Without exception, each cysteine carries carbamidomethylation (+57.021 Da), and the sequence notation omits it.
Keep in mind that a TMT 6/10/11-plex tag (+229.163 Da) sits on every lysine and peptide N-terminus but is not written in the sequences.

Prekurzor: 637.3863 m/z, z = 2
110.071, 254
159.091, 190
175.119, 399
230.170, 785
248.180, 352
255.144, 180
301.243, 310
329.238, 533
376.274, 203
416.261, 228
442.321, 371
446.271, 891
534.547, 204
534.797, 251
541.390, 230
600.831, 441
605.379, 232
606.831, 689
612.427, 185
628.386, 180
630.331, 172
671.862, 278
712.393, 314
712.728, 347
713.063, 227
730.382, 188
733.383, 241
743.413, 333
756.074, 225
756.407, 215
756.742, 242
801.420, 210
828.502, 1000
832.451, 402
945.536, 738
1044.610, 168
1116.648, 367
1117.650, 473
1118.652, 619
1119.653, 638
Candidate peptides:
1. VIVATDLASR 99%
Theoretical neutral mass: 1272.7604 Da
Error: -1.9 ppm
Intensity explained: 43%
Bond coverage: 6 of 9
Protein: RNA helicase (CTHT_0023700, G0S512)
Position in protein: 542-551
Organism: Chaetomium thermophilum
Residues whose order the peaks leave open: T5-D6, L7-S9
Matched peaks:
175.119  y1
446.271  y4
733.383  y7
832.451  y8
945.536  y9
329.238  b1
442.321  b2
541.390  b3
612.427  b4
828.502  b6
301.243  a1
628.386  prec-H2O++
230.170  intact tag

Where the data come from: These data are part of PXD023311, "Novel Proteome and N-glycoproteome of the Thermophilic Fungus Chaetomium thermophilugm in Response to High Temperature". The sample material stems from Thermochaetoides thermophila. Experimental condition: strain: CGMCC 3.17990; material: mycelium; medium: CCM medium; time: 3 days growth; temperature: 30, 50 and 55 °C mixed in one TMT set; fraction: 13. Digestion of the proteins employed trypsin. Acquired on Q Exactive Plus with HCD.